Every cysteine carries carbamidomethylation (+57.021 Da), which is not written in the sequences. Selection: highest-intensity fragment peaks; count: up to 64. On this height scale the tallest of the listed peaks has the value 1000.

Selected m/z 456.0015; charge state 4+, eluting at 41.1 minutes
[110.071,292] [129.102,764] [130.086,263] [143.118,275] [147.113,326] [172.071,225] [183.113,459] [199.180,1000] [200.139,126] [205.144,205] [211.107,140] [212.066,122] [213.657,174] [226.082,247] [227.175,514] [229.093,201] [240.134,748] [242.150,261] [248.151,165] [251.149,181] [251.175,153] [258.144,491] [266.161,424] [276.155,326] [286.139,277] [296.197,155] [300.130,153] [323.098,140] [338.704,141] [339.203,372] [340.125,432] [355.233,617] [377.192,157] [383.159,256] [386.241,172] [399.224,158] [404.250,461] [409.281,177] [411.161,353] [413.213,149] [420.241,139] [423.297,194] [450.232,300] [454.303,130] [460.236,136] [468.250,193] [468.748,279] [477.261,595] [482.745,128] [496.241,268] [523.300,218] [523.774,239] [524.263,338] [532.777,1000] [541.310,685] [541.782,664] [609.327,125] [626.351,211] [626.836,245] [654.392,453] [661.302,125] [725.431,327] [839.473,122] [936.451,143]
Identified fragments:
y1 147.11
y2 276.16
y3 404.25
y4 541.31
y5 654.39
y6 725.43
y7 839.47
y7^2 420.24
y8^2 477.26
y9^2 541.78
y11^2 626.84
b2 227.18
b3 355.23
b4 454.30
b6 626.35
y1-H2O 129.10
y1-NH3 130.09
y2-H2O 258.14
y3-H2O 386.24
y4-H2O 523.30
y8-NH3^2 468.75
y9-H2O^2 532.78
b6-NH3 609.33
a2 199.18
NN internal 229.09
LQ internal 242.15
LH internal 251.15
HK internal 266.16
DGL internal 286.14
NNA internal 300.13
NNAL internal 413.21
immonium H 110.07
Best match: LLQVDGLENNALHKEK
Probability: 0.99
Other possibilities: nothing close
Mods: none; Molecular formula: C79H133N23O26; Theoretical neutral mass: 1819.9792 Da; Precursor mass error: -1.3 ppm; Share of listed intensity explained: 62%; Cleavages seen: 14 of 15; Source protein: Endonuclease V (ENDOV, Q8N8Q3); Residues: 157-172; Protein's organism: Homo sapiens; Measured neutral mass: 1819.977 Da; Order not shown by the fragments: none

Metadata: Species: Homo sapiens. The peptides come from proteins digested with trypsin. Fragmentation was carried out by HCD.